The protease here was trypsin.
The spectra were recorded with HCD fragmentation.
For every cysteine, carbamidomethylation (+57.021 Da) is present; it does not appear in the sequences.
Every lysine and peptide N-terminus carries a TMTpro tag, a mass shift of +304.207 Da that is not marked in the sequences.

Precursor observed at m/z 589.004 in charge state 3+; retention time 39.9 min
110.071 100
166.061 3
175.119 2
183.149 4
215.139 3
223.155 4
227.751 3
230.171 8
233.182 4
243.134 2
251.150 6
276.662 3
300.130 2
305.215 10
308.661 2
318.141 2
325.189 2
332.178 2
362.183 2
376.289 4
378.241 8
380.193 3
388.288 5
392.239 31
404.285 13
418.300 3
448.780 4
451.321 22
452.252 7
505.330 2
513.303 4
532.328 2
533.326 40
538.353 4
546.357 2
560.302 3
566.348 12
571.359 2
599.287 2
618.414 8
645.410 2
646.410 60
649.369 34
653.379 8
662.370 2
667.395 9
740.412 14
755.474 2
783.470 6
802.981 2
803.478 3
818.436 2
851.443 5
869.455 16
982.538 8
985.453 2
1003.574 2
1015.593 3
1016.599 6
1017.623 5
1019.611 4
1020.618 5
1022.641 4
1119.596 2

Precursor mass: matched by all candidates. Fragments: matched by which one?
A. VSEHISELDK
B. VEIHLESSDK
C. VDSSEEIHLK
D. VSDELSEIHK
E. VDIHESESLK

B. Looking at matched b and y ions, we get 3 for A, 15 for B, 2 for C, 2 for D and 2 for E.

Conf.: firm, 99%
What each peak is:
- imm. H, 110.071
- b3, 646.410
- b2, 533.326
- b4++, 392.239
- y1, 451.321
- y5, 869.455
- y4, 740.412
- b1, 404.285
- y2, 566.348
- intact tag, 305.215
- y6, 982.538
- a3, 618.414
- y3, 653.379
- b4, 783.470
- int(IH), 251.150
- y5-H2O, 851.443
- b6++, 513.303
- a1, 376.289
- int(IH-CO), 223.155
- b5++, 448.780
- int(EIH), 380.193
- int(EI-CO), 215.139
- y7++, 560.302
- a4, 755.474
- int(EIH-H2O), 362.183
- int(EI), 243.134
- a2, 505.330
- y7, 1119.596